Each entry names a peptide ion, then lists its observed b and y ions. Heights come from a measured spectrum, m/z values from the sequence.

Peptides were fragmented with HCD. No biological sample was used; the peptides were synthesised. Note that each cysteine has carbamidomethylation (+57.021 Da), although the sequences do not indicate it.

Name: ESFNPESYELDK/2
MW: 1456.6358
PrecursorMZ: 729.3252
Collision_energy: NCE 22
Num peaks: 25
147.113 44 y(1)
217.082 78 b(2)
262.140 52 y(2)
364.150 64 b(3)
375.224 76 y(3)
478.193 246 b(4)
490.732 249 y(8) 2+
504.266 82 y(4)
547.754 111 y(9) 2+
575.246 11 b(5)
621.288 97 y(10) 2+
664.804 21 y(11) 2+
667.330 82 y(5)
704.289 15 b(6)
754.362 135 y(6)
791.321 6 b(7)
883.404 50 y(7)
954.384 6 b(8)
980.457 999 y(8)
1083.427 8 b(9)
1094.500 148 y(9)
1196.511 6 b(10)
1241.568 48 y(10)
1311.538 8 b(11)
1328.600 4 y(11)

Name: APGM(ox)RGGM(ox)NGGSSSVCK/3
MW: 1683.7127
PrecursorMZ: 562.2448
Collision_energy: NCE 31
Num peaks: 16
147.113 119 y(1)
169.097 159 b(2)
307.143 301 y(2)
395.670 98 b(8) 2+
406.212 57 y(3)
452.692 67 b(9) 2+
481.203 74 b(10) 2+
493.244 78 y(4)
580.276 149 y(5)
667.308 173 y(6)
724.329 305 y(7)
758.819 999 y(15) 2+
781.351 226 y(8)
790.333 57 b(8)
807.345 349 y(16) 2+
895.394 107 y(9)

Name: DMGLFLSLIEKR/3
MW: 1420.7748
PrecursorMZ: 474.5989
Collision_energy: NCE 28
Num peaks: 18
175.119 51 y(1)
247.075 180 b(2)
303.214 112 y(2)
304.096 130 b(3)
329.716 13 y(5) 2+
373.232 63 y(6) 2+
417.180 17 b(4)
429.774 146 y(7) 2+
432.257 82 y(3)
503.308 380 y(8) 2+
545.341 142 y(4)
559.850 93 y(9) 2+
588.361 999 y(10) 2+
653.881 14 y(11) 2+
658.425 104 y(5)
745.457 378 y(6)
858.541 152 y(7)
1005.609 69 y(8)

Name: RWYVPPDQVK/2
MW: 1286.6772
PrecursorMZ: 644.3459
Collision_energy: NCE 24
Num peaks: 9
147.113 375 y(1)
246.181 114 y(2)
374.240 340 y(3)
571.293 123 b(9) 2+
605.319 999 b(4)
683.372 776 y(6)
914.452 473 b(7)
1042.510 276 b(8)
1141.579 375 b(9)

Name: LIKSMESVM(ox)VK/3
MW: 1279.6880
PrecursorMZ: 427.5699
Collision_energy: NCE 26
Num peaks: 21
147.113 69 y(1)
227.175 114 b(2)
246.181 60 y(2)
246.646 28 y(4) 2+
287.175 12 b(5) 2+
290.162 55 y(5) 2+
351.696 71 b(6) 2+
355.270 8 b(3)
393.217 196 y(3)
395.212 12 b(7) 2+
442.302 20 b(4)
492.285 129 y(4)
527.767 999 y(9) 2+
573.343 45 b(5)
579.317 526 y(5)
584.309 637 y(10) 2+
702.385 33 b(6)
708.360 165 y(6)
789.417 9 b(7)
839.400 62 y(7)
926.432 354 y(8)